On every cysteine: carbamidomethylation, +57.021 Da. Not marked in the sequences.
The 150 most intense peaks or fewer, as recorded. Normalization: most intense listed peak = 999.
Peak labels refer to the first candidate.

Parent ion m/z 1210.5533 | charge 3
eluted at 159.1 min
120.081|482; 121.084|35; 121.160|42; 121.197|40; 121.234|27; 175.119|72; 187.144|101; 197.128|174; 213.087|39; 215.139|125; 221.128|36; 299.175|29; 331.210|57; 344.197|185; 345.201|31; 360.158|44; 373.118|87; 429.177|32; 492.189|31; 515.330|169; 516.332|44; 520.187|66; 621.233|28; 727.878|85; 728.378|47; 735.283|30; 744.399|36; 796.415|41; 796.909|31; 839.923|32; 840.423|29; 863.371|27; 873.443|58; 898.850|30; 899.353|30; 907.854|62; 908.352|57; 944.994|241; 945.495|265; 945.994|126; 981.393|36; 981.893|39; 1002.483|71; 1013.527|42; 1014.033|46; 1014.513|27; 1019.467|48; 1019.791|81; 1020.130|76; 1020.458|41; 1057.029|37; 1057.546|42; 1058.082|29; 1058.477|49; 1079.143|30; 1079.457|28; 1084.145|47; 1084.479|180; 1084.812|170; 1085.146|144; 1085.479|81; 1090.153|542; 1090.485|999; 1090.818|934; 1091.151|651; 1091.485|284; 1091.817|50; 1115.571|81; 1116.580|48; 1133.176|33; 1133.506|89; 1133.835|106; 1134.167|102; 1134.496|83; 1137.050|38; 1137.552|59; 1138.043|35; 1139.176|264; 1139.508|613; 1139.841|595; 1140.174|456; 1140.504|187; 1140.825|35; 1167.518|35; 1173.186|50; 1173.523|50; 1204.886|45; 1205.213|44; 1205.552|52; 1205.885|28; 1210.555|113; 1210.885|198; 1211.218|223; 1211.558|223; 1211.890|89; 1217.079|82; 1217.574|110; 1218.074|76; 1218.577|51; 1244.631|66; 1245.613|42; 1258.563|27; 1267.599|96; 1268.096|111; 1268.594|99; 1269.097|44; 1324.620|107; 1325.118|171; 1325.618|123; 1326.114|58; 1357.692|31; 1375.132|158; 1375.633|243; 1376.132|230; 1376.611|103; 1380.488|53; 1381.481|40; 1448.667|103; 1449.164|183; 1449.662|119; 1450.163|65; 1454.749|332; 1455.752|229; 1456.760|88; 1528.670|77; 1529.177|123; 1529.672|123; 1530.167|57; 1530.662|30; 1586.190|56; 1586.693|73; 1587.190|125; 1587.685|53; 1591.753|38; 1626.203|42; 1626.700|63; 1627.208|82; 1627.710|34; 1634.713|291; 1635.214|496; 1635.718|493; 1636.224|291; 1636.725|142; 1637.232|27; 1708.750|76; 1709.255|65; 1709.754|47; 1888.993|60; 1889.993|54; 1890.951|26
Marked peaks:
m/z 175.119: y1
m/z 331.210: y3
m/z 515.330: y5
m/z 744.399: y7
m/z 873.443: y8
m/z 1002.483: y9
m/z 1115.571: y10
m/z 1244.631: y11
m/z 1357.692: y12
m/z 1454.749: y13
m/z 727.878: y13^2
m/z 796.415: y14^2
m/z 839.923: y15^2
m/z 1888.993: y17
m/z 944.994: y17^2
m/z 1013.527: y18^2
m/z 1057.029: y19^2
m/z 1137.050: y20^2
m/z 1217.079: y21^2
m/z 1267.599: y22^2
m/z 1324.620: y23^2
m/z 1375.132: y24^2
m/z 1448.667: y25^2
m/z 1528.670: y26^2
m/z 1586.190: y27^2
m/z 1634.713: y28^2
m/z 1090.153: y28^3
m/z 1139.176: y29^3
m/z 215.139: b2
m/z 1258.563: y22-H2O^2
m/z 1626.203: y28-NH3^2
m/z 197.128: b2-H2O
m/z 344.197: b3-H2O
m/z 863.371: b7-H2O
m/z 1079.457: b9-NH3
m/z 187.144: a2
m/z 1210.555: precursor^3
m/z 213.087: int PD
m/z 360.158: int FPD
m/z 373.118: int PDC
m/z 520.187: int FPDC
m/z 621.233: int PDCFT
m/z 120.081: F immonium
m/z 121.084: F immonium M+1
m/z 345.201: b3-H2O M+1
m/z 516.332: y5 M+1
m/z 728.378: y13^2 M+1
m/z 840.423: y15^2 M+1
m/z 945.495: y17^2 M+1
m/z 945.994: y17^2 M+2
m/z 1014.033: y18^2 M+1
m/z 1090.485: y28^3 M+1
m/z 1090.818: y28^3 M+2
m/z 1091.151: y28^3 M+3
m/z 1116.580: y10 M+1
m/z 1137.552: y20^2 M+1
m/z 1139.508: y29^3 M+1
m/z 1139.841: y29^3 M+2
m/z 1140.174: y29^3 M+3
m/z 1210.885: precursor^3 M+1
m/z 1211.218: precursor^3 M+2
m/z 1211.558: precursor^3 M+3
m/z 1217.574: y21^2 M+1
m/z 1218.074: y21^2 M+2
m/z 1218.577: y21^2 M+3
m/z 1268.096: y22^2 M+1
m/z 1268.594: y22^2 M+2
m/z 1269.097: y22^2 M+3
m/z 1325.118: y23^2 M+1
m/z 1325.618: y23^2 M+2
m/z 1326.114: y23^2 M+3
m/z 1375.633: y24^2 M+1
m/z 1376.132: y24^2 M+2
m/z 1449.164: y25^2 M+1
m/z 1449.662: y25^2 M+2
m/z 1450.163: y25^2 M+3
m/z 1455.752: y13 M+1
m/z 1456.760: y13 M+2
m/z 1529.177: y26^2 M+1
m/z 1529.672: y26^2 M+2
m/z 1530.167: y26^2 M+3
m/z 1586.693: y27^2 M+1
m/z 1587.190: y27^2 M+2
m/z 1587.685: y27^2 M+3
m/z 1626.700: y28-NH3^2 M+1
m/z 1627.208: y28-NH3^2 M+2
m/z 1627.710: y28-NH3^2 M+3
m/z 1635.214: y28^2 M+1
m/z 1635.718: y28^2 M+2
m/z 1636.224: y28^2 M+3
m/z 1889.993: y17 M+1
ID: ITFPDCFTNTCCSHPLSHPLELEENDAIGVR
Certainty: 0.99
Formula: C155H237N43O52S3
Calculated mass: 3628.6385 Da
Precursor mass error: -0.1 ppm
Backbone bonds with an ion: 25 of 30
Source protein: isopentenyl-diphosphate Delta-isomerase (IDI2, A0A8V0XM86)
Species: Gallus gallus
Observed mass: 3628.638 Da
Stretches of unproven order: I1-T2, P15-L16, N25-D26, A27-I28, G29-V30

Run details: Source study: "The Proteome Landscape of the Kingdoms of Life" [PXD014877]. The sample: organism: Gallus gallus; fraction: high-pH fraction 7. Protease: trypsin. Measured on Q Exactive (HCD).